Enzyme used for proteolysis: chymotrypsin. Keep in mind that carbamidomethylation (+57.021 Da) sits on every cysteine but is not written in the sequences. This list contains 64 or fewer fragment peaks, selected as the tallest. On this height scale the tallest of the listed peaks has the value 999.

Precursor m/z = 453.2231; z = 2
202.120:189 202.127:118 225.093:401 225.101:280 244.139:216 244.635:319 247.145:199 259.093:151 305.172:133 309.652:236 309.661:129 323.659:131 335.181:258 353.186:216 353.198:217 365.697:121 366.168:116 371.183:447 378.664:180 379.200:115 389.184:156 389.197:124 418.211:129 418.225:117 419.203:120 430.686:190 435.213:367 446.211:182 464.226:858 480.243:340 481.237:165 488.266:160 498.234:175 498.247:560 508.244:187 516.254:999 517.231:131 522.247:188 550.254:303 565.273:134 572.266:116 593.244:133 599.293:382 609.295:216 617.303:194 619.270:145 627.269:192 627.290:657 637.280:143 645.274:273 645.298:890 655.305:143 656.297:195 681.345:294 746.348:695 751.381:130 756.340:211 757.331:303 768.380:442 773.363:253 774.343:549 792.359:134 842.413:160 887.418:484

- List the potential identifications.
    HSKYEEL [high]

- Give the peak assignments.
  b2 = 225.101, b3-H2O = 335.181, b3 = 353.198, b6-H2O++ = 378.664, internal SKY = 379.200, a4 = 488.266, b4-H2O = 498.247, internal SKYE = 508.244, b4 = 516.254, internal KYEE = 550.254, a5 = 617.303, b5-H2O = 627.290, b5 = 645.298, y5 = 681.345, a6 = 746.348, b6-H2O = 756.340, y6 = 768.380, b6 = 774.343

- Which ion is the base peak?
  m/z 516.254 is due to b4, that is, the first 4 residues (HSKY), charge 1+.

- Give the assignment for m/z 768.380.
  Assignment for m/z 768.380: y6, i.e. the last 6 residues (SKYEEL), charge 1+.

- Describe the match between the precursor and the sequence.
  The m/z calculates to 453.2218, so the error is +2.9 ppm.